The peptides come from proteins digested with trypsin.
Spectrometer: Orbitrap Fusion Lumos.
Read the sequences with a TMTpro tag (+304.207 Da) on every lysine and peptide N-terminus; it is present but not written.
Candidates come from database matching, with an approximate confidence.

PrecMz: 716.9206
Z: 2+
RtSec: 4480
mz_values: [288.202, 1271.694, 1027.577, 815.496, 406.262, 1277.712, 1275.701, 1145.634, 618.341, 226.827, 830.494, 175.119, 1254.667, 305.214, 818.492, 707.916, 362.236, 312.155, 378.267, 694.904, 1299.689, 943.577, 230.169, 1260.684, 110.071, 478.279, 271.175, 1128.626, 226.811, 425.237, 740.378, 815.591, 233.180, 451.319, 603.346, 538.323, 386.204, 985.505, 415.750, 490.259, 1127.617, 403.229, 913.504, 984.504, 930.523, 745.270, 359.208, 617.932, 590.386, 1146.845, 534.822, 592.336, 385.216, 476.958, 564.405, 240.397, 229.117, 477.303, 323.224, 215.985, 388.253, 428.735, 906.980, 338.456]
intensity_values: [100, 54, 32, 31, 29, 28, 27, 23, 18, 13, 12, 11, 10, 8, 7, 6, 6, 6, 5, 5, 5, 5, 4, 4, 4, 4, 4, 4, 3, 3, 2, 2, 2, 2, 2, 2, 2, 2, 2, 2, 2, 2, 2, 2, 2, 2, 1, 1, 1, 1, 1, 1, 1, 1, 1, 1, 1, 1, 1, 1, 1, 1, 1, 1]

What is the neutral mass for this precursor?
1431.827 Da. Working: subtract the proton mass 1.00728 from the m/z, then multiply by 2.

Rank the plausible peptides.
TPDVLLSDIR - very strong, 99%

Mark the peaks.
175.119 (y1); 229.117 (DI internal); 271.175 (y2-17); 288.202 (y2); 305.214 (intact tag); 312.155 (PDV internal); 378.267 (a1); 385.216 (y3-18); 386.204 (y3-17); 403.229 (y3); 406.262 (b1); 425.237 (PDVL internal); 490.259 (y4); 538.323 (PDVLL internal); 603.346 (y5); 618.341 (b3); 707.916 (precursor-18(2+)); 815.496 (y7); 830.494 (b5); 913.504 (y8-17); 930.523 (y8); 943.577 (b6); 1027.577 (y9); 1127.617 (b8-18); 1145.634 (b8)

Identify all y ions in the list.
y1, y2, y3, y4, y5, y7, y8 and y9.

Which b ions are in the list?
b1, b3, b5, b6 and b8.